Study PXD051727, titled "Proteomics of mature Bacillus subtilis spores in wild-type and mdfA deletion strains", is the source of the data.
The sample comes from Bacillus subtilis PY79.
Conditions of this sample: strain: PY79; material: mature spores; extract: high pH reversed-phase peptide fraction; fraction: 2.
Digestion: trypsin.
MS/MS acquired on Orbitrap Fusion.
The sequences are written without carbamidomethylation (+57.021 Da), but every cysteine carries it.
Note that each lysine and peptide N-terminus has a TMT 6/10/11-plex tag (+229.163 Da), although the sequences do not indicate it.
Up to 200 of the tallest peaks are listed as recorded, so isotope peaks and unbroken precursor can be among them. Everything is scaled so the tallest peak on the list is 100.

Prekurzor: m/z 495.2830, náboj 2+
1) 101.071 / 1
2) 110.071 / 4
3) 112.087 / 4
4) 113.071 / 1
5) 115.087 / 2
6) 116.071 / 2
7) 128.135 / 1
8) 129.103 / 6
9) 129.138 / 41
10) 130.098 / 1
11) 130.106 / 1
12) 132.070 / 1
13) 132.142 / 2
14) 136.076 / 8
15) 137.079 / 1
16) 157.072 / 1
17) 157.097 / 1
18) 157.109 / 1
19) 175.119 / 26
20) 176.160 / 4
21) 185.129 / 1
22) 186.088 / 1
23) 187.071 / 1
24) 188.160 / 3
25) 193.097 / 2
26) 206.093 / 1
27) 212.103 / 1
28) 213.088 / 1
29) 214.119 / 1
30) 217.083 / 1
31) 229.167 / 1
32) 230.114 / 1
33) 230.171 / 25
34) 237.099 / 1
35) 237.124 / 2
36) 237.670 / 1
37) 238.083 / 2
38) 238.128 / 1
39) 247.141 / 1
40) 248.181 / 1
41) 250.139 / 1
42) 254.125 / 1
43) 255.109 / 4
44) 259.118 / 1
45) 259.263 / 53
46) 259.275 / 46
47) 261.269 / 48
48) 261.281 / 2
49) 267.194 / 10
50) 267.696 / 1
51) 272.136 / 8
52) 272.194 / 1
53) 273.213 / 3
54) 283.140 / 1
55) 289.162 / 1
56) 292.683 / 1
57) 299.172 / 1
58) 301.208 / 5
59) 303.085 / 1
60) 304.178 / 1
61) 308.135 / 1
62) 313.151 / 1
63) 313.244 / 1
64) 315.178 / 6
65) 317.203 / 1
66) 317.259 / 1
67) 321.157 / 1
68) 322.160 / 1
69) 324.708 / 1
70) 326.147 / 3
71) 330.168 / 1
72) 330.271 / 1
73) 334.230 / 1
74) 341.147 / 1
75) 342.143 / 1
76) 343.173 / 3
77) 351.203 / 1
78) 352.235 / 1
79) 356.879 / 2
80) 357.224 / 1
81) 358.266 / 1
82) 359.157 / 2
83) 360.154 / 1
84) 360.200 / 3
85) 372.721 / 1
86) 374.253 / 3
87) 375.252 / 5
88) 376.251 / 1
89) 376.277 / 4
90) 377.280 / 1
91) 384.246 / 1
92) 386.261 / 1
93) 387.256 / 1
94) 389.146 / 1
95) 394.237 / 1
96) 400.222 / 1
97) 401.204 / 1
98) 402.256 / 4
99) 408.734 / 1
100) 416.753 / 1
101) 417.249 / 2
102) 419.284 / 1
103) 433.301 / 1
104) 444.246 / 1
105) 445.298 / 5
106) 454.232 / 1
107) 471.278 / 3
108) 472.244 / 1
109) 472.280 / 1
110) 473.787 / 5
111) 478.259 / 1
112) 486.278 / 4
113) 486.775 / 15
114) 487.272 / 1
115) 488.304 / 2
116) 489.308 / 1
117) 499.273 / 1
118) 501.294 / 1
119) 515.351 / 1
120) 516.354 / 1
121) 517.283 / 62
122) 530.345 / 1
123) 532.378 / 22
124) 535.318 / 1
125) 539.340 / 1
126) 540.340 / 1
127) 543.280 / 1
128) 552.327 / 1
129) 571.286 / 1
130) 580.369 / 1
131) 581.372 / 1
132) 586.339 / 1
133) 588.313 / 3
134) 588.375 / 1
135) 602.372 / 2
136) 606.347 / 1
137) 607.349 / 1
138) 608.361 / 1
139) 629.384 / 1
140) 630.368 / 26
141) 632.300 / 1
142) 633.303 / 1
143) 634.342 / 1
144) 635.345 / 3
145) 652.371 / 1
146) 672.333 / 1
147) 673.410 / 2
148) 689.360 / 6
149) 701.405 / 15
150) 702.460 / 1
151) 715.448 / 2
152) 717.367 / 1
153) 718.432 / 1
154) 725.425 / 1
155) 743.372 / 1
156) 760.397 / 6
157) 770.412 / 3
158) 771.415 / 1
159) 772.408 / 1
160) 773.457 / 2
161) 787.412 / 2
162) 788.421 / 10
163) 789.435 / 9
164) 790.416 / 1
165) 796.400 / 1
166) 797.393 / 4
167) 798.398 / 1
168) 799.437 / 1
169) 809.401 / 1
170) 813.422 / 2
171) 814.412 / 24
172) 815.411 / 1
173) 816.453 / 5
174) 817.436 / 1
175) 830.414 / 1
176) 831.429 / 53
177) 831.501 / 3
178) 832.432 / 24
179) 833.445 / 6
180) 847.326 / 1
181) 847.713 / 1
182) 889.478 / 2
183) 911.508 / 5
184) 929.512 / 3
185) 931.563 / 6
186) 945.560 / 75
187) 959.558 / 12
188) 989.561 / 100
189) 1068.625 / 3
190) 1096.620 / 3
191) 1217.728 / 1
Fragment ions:
m/z 175.12: y1 +R
m/z 289.16: y2 +N
m/z 360.20: y3 +A
m/z 588.31: y5 +DI
m/z 689.36: y6 +T
m/z 301.21: b1 +A
m/z 402.26: b2 +T
m/z 517.28: b3 +D
m/z 630.37: b4 +I
m/z 701.41: b5 +A
m/z 157.11: y1-H2O
m/z 272.14: y2-NH3
m/z 343.17: y3-NH3
m/z 571.29: y5-NH3
m/z 672.33: y6-NH3
m/z 384.25: b2-H2O
m/z 499.27: b3-H2O
m/z 273.21: a1
m/z 602.37: a4
m/z 673.41: a5
m/z 486.28: parent-H2O 2+
m/z 486.78: parent-NH3 2+
m/z 989.56: parent
m/z 299.17: IAN internal
m/z 330.17: TDI internal
m/z 401.20: TDIA internal
m/z 112.09: imm. R-NH3
m/z 230.17: cleaved tag
m/z 128.14: tag reporter
m/z 129.14: tag reporter
m/z 487.27: parent-NH3 2+ iso1
Proposed peptide: ATDIANR
Probability: 0.99
Modified residues: only the fixed ones | Calculated mass: 988.5504 Da | Bond coverage: 6 of 6 | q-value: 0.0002 | Organism: Bacillus subtilis | Neutral mass: 988.551 Da | Order taken from the database: none